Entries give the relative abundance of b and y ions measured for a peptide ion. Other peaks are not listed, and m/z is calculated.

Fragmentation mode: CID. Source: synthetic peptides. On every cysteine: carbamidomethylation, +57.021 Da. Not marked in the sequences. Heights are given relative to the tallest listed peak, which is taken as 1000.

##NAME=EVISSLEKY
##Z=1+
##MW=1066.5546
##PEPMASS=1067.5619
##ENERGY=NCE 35
peak_mz  int  annotation
310.176  140  y2
342.202  170  b3
429.234  90  b4
439.219  270  y3
516.266  330  b5
552.303  300  y4
629.350  490  b6
639.335  500  y5
726.367  970  y6
758.393  1000  b7
839.451  740  y7
886.488  850  b8
938.519  210  y8

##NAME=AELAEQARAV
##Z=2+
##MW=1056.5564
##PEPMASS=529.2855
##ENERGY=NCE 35
peak_mz  int  annotation
189.123  98  y2
201.087  122  b2
272.664  12  y5++
314.171  159  b3
337.185  12  y6++
345.224  207  y3
372.704  37  y7++
385.208  256  b4
416.262  354  y4
429.246  402  y8++
435.227  342  b8++
470.746  1000  b9++
493.767  268  y9++
514.251  415  b5
544.320  256  y5
642.309  244  b6
673.363  342  y6
713.346  207  b7
744.400  488  y7
857.484  256  y8
869.448  427  b8
940.485  110  b9

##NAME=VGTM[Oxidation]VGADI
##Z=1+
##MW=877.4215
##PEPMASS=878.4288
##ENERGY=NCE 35
peak_mz  int  annotation
318.166  30  y3
375.187  30  y4
405.180  160  b4
474.256  140  y5
504.249  280  b5
561.270  90  b6
621.291  110  y6
632.307  310  b7
722.339  170  y7
747.334  1000  b8
779.360  150  y8

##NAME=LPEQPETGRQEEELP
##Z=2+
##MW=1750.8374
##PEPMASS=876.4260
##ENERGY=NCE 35
peak_mz  int  annotation
340.187  20  b3
468.245  130  b4
529.759  10  y9++
565.298  10  b5
616.282  20  y5
633.310  20  b11++
642.807  200  y11++
694.341  30  b6
697.831  120  b12++
706.836  40  y12++
762.352  30  b13++
771.358  40  y13++
795.388  30  b7
818.894  120  b14++
819.884  410  y14++
852.410  30  b8
900.442  40  y7
957.464  180  y8
1058.511  140  y9
1187.554  60  y10
1284.607  1000  y11
1394.655  20  b12
1412.665  30  y12
1541.708  50  y13

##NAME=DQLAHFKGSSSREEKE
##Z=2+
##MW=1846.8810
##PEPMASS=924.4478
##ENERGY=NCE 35
peak_mz  int  annotation
276.155  20  y2
357.177  40  b3
405.198  20  y3
428.214  40  b4
449.233  20  b8++
534.241  10  y4
565.273  160  b5
579.781  20  b11++
642.315  50  y11++
690.342  40  y5
710.844  130  y12++
712.341  260  b6
722.352  40  b13++
746.363  160  y13++
777.374  70  y6
786.874  170  b14++
802.905  130  y14++
840.436  170  b7
850.921  1000  b15++
864.406  70  y7
866.934  780  y15++
897.458  110  b8
951.438  110  y8
984.490  30  b9
1008.459  490  y9
1071.522  20  b10
1136.554  340  y10
1283.623  270  y11
1314.655  30  b12
1420.682  130  y12
1443.698  30  b13
1491.719  60  y13
1572.740  30  b14

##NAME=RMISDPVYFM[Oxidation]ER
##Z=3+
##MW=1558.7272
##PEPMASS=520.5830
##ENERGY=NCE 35
peak_mz  int  annotation
175.119  20  y1
201.120  20  b3++
299.636  70  y4++
304.162  50  y2
350.676  480  b6++
381.168  770  y5++
400.210  650  b7++
401.233  100  b3
451.197  90  y3
479.229  100  y7++
481.742  550  b8++
488.265  80  b4
536.742  20  y8++
555.276  90  b9++
598.265  480  y4
603.292  200  b5
628.794  90  b10++
693.315  20  b11++
700.345  530  b6
702.320  50  y11++
761.329  1000  y5
799.413  560  b7
860.397  20  y6
962.476  20  b8

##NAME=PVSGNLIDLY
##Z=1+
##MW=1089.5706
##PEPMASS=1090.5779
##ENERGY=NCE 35
peak_mz  int  annotation
341.182  20  b4
410.192  90  y3
455.225  100  b5
523.276  100  y4
568.309  400  b6
636.360  170  y5
681.393  500  b7
750.403  100  y6
796.420  1000  b8
807.425  30  y7
894.457  70  y8
909.504  1000  b9